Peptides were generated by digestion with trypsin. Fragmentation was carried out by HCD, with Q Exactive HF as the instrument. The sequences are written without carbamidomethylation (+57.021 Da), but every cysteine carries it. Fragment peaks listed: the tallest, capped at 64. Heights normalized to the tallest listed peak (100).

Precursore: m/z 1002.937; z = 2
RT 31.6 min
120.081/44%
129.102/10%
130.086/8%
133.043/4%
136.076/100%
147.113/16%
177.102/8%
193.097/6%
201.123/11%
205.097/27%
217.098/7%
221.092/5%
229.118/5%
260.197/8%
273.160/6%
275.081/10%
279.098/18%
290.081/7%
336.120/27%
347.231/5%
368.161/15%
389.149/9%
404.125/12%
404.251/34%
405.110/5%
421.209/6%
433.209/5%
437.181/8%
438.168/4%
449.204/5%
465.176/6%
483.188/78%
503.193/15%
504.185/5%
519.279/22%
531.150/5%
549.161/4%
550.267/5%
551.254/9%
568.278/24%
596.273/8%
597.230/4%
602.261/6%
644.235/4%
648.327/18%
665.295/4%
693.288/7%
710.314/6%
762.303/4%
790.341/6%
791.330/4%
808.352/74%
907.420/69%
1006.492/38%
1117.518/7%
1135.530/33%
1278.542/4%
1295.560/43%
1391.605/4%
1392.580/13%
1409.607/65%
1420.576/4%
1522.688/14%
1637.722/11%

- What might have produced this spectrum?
  FGYDINCEVVCEDGSIK, probability 99%

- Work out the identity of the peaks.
  147.113 → y1 +K
260.197 → y2 +I
347.231 → y3 +S
404.251 → y4 +G
519.279 → y5 +D
648.327 → y6 +E
808.352 → y7 +C
907.420 → y8 +V
1006.492 → y9 +V
1135.530 → y10 +E
1295.560 → y11 +C
1409.607 → y12 +N
1522.688 → y13 +I
1637.722 → y14 +D
205.097 → b2 +FG
368.161 → b3 +Y
483.188 → b4 +D
596.273 → b5 +I
710.314 → b6 +N
129.102 → y1-H2O
130.086 → y1-NH3
790.341 → y7-H2O
791.330 → y7-NH3
1117.518 → y10-H2O
1278.542 → y11-NH3
1391.605 → y12-H2O
1392.580 → y12-NH3
465.176 → b4-H2O
693.288 → b6-NH3
177.102 → a2
568.278 → a5
193.097 → internal GY-CO
201.123 → internal SI
221.092 → internal GY
229.118 → internal DI
275.081 → internal NC
279.098 → internal YD
290.081 → internal CE
336.120 → internal GYD
389.149 → internal CEV
404.125 → internal NCE
405.110 → internal CED
449.204 → internal GYDI
503.193 → internal DINC
120.081 → F immonium
133.043 → C(cam) immonium
136.076 → Y immonium

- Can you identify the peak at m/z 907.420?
  That's y8 at m/z 907.420, in other words the last 8 residues (VCEDGSIK), charge 1+.